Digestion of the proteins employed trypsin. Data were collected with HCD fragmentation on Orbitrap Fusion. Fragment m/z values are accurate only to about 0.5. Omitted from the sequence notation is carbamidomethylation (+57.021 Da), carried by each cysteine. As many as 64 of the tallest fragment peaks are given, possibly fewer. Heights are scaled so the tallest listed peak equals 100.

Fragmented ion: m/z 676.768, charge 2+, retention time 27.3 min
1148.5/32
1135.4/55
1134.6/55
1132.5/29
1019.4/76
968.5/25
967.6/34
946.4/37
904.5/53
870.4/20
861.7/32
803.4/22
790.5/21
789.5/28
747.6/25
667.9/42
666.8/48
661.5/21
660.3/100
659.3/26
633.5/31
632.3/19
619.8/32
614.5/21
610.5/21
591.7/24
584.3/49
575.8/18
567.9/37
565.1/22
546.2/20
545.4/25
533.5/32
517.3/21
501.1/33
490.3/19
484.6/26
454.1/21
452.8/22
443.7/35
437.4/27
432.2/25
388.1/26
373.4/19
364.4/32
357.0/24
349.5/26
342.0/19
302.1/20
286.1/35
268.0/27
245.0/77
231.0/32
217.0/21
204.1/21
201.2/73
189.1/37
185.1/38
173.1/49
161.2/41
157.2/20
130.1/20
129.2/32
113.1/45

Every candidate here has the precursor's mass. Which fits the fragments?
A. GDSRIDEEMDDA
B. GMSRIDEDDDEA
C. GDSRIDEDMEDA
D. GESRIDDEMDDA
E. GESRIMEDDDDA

B, peptide GMSRIDEDDDEA.

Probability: 0.99
Explained peaks:
161.2  a2
189.1  b2
432.2  b4
517.3  a5
545.4  b5
567.9  b10++
632.3  a6 or b11++
660.3  b6
661.5  b6 isotope
789.5  b7
904.5  b8
1019.4  b9
1134.6  b10